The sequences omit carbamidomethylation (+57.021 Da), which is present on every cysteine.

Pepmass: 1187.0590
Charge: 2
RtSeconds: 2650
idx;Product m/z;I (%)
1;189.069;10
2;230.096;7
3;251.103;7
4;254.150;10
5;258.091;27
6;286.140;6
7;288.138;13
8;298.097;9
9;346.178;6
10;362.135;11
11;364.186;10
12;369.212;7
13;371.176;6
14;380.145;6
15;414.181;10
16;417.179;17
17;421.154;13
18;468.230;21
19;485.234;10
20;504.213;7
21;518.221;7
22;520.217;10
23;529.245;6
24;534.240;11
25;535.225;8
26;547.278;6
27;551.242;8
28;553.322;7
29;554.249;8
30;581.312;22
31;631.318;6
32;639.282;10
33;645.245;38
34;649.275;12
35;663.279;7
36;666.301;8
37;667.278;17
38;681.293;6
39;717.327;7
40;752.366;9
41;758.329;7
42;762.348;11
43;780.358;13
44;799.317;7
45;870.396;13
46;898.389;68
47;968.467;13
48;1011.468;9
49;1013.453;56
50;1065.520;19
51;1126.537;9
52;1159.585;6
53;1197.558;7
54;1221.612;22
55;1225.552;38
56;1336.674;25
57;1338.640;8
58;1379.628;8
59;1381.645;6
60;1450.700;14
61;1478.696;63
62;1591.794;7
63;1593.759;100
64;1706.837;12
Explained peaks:
b2: 189.069
int PC-CO: 230.096
int SY: 251.103
y3-H2O: 254.150
int PC: 258.091
int GVE: 286.140
b3: 288.138
int HC: 298.097
int SYL-H2O: 346.178
int ESY-H2O: 362.135
int SYL: 364.186
y4: 369.212
int LPC: 371.176
int ESY: 380.145
int CPGV: 414.181
b4: 417.179
int LPCP: 468.230
b5: 504.213
y5: 529.245
int YLPC: 534.240
int PCPLL: 581.312
a6: 639.282
int PSYHC: 645.245
y6: 666.301
b6: 667.278
a7: 752.366
b7-H2O: 762.348
b7: 780.358
y8-H2O: 898.389
y9: 1013.453
y10: 1126.537
y11-H2O: 1221.612
y12: 1336.674
y13-H2O: 1478.696
y14: 1593.759
y15: 1706.837
ID: MGVESYLPCPLLPSYHCPGVP
Reliability: almost certain, 99%
Chemical formula: C107H161N25O30S3
Precursor error: +1.3 ppm
Cleavages seen: 12 of 20
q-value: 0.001
Neutral mass: 2372.103 Da

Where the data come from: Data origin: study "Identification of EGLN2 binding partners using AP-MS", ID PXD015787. Sample source (organism): Homo sapiens. Experimental condition: material: cell lysate GST pull-down; extract: GST affinity purification, tryptic peptides. The protein sample was treated with trypsin for digestion. Instrument used: Q Exactive. Fragmentation used: HCD.